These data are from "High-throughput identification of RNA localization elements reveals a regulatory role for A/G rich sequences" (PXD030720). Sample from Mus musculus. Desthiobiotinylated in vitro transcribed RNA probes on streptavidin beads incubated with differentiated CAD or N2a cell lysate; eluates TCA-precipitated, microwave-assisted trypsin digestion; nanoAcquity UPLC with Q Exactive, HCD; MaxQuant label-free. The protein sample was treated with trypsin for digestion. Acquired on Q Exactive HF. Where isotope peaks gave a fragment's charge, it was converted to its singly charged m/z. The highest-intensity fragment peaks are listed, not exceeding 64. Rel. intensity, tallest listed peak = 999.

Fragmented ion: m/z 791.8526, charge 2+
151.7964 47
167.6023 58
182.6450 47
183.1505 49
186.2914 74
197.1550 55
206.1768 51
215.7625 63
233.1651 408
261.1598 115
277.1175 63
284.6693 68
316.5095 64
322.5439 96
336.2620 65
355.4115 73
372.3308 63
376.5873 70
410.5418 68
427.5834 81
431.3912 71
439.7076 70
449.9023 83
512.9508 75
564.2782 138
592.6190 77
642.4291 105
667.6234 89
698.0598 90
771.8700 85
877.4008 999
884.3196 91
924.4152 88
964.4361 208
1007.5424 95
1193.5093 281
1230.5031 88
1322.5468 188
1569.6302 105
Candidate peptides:
1. LFENDSPSEGSTSGR - probable, 90%
Modified residues: none | Molecular formula: C64H99N19O28 | Intensity explained: 51% | Bonds covered: 5 of 14 | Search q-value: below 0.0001 | Organism: Mus musculus | Precursor neutral mass: 1581.691 Da | Stretches of unproven order: L1-F2, N4-D5, P7-E9, G10-R15
Ion assignments:
ion	m/z
a2	233.1651
b2	261.1598
internal FE	277.1175
y6	564.2782
y9	877.4008
y10	964.4361
y12	1193.5093
y13	1322.5468